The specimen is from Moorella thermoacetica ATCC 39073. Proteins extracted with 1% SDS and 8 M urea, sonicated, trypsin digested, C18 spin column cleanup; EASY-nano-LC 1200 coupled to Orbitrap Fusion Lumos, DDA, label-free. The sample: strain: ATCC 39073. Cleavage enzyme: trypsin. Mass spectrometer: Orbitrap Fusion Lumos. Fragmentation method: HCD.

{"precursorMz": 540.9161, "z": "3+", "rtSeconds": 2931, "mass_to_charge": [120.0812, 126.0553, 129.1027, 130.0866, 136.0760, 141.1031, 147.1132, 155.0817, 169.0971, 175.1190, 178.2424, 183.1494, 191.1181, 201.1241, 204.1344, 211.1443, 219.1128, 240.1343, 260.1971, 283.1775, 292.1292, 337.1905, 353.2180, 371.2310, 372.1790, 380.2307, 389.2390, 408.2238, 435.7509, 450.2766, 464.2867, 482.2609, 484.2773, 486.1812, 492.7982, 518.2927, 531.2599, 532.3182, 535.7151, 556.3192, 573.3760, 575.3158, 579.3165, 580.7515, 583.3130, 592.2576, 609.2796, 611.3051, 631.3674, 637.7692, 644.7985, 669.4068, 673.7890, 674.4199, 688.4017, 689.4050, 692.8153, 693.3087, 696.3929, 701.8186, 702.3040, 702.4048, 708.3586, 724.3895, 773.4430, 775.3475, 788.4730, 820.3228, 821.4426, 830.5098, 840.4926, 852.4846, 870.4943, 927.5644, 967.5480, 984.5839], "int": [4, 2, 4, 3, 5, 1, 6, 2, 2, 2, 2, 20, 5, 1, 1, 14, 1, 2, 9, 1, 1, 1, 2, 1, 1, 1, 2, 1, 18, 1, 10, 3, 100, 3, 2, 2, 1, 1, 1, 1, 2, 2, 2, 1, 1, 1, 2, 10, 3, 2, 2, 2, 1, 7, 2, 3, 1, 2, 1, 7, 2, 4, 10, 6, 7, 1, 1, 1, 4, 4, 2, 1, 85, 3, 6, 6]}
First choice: AFNAGSGQAEVIYAGK, carrying a calcium ion in place of two protons (+37.947 Da) at an undetermined site, 40%
Precursor neutral mass: 1619.726 Da
What each peak is: y14^2 = 701.8186 | y1 = 147.1132 | a2 = 191.1181 | Y immonium = 136.0760 | y1-H2O = 129.1027 | F immonium = 120.0812 | y1-NH3 = 130.0866 | y14-NH3^2 = 693.3087 | y13^2 = 644.7985 | y12^2 = 609.2796 | y14-H2O^2 = 692.8153 | b2 = 219.1128 | y15^2 = 775.3475 | y2 = 204.1344